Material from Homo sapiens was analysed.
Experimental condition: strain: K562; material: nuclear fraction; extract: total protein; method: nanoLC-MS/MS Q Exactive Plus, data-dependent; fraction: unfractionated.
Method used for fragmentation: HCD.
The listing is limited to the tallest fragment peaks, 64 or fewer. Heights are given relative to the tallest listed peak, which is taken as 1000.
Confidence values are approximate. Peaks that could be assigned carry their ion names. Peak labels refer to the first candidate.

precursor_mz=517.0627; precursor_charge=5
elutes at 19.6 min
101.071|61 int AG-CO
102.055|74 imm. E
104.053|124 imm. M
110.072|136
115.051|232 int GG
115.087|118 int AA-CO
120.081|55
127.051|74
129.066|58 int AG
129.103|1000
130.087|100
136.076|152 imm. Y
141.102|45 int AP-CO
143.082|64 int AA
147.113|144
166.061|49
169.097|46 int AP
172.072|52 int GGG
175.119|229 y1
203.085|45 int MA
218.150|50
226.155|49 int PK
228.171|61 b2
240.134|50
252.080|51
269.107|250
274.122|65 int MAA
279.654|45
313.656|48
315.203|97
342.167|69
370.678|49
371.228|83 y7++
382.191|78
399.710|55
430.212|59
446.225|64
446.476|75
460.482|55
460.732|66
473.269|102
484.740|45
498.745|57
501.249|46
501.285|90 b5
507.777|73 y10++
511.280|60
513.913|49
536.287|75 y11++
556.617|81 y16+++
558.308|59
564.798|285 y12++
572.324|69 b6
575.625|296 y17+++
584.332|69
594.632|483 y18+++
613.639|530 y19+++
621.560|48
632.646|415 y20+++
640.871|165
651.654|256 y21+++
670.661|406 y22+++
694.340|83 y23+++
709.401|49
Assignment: VKMAAAGGGGGGGRYYGGGSEGGRAPKR (confident, 99%)
Chemical formula: C107H173N39O34S; Explained intensity: 58%; Protein: Heterogeneous nuclear ribonucleoprotein L (HNRNPL, P14866); Species: Homo sapiens; Measured neutral mass: 2580.277 Da; Order not fixed by the main ion series: V1-K2, M3-A5, G13-Y16, G19-E21, G22-K27